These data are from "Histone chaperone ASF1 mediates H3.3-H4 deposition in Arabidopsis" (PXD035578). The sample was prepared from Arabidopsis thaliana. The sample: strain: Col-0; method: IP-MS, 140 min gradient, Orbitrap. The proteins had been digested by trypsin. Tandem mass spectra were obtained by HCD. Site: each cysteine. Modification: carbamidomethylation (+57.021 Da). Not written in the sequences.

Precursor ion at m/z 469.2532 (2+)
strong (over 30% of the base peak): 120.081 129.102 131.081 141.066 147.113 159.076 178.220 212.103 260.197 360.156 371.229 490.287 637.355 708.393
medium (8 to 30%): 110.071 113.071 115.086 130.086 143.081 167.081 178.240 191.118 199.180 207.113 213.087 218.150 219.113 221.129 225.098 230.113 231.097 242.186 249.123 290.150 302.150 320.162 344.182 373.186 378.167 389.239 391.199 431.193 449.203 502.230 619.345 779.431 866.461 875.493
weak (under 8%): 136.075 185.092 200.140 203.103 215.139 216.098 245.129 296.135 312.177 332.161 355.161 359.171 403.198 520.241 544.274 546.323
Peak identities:
y1 +K: 147.113
y2 +L: 260.197
y3 +E: 389.239
y4 +T: 490.287
y5 +F: 637.355
y6 +A: 708.393
y7 +A: 779.431
y8 +S: 866.461
b2 +AS: 159.076
b3 +A: 230.113
y1-H2O: 129.102
y1-NH3: 130.086
y2-H2O: 242.186
y3-H2O: 371.229
y5-H2O: 619.345
b2-H2O: 141.066
b3-H2O: 212.103
a2: 131.081
internal-AA-CO: 115.086
internal-AA: 143.081
internal-AF-CO: 191.118
internal-TE-CO: 203.103
internal-TE-H2O: 213.087
internal-AF: 219.113
internal-FT-CO: 221.129
internal-TE: 231.097
internal-FT: 249.123
internal-AAF: 290.150
internal-AFT-H2O: 302.150
internal-AFT: 320.162
internal-TEL: 344.182
internal-FTE-H2O: 360.156
internal-FTE: 378.167
internal-AAFT: 391.199
internal-AFTE: 449.203
Imm-F: 120.081
Likeliest peptide: ASAAFTELK
Probability correct: 99%
Elemental formula: C42H68N10O14
Monoisotopic mass: 936.4916 Da
Precursor mass error: +0.2 ppm
Share of listed intensity explained: 78%
Bond coverage: 8 of 8
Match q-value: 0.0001
Neutral mass: 936.492 Da